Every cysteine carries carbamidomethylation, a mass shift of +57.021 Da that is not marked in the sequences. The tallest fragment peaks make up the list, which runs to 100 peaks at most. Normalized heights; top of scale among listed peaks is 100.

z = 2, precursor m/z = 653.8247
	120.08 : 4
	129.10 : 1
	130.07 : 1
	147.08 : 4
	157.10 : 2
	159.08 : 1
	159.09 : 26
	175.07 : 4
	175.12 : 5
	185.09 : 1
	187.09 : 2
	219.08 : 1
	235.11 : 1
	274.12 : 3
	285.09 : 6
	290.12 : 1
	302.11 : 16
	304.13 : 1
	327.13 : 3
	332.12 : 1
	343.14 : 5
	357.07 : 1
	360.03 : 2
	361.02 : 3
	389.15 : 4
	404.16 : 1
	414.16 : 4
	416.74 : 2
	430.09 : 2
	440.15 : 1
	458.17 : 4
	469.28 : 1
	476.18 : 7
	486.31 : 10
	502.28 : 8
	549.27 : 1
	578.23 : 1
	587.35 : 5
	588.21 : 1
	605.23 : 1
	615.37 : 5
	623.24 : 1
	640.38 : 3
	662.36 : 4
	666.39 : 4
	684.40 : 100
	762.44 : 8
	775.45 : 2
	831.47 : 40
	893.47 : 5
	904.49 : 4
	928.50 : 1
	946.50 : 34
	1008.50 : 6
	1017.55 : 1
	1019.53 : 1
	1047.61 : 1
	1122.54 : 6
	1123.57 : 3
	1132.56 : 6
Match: SSWDFPTPLTR
Match probability: 99%
Elemental formula: C60H87N15O18 | Intensity explained: 74% | Backbone bonds with an ion: 7 of 10 | Observed mass: 1305.635 Da | Order taken from the database: P8-T10
Fragment assignments:
175.12 → y1
486.31 → y4
587.35 → y5
684.40 → y6
831.47 → y7
946.50 → y8
1132.56 → y9
175.07 → b2
476.18 → b4
623.24 → b5
469.28 → y4-NH3
666.39 → y6-H2O
928.50 → y8-H2O
343.14 → b3-H2O
458.17 → b4-H2O
605.23 → b5-H2O
147.08 → a2
274.12 → SW internal
302.11 → WD internal
389.15 → SWD internal
120.08 → immonium F
159.09 → immonium W

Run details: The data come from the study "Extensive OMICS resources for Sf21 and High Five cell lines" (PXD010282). The study covers Spodoptera frugiperda and Trichoplusia ni. Sample conditions: strain: High Five; material: cells; extract: tryptic peptides, high pH reversed-phase prefractionated; method: MaxQuant Andromeda peak list, HCD FTMS. The digesting enzyme was trypsin. Fragment m/z values are singly charged equivalents where a charge could be assigned, and as recorded otherwise.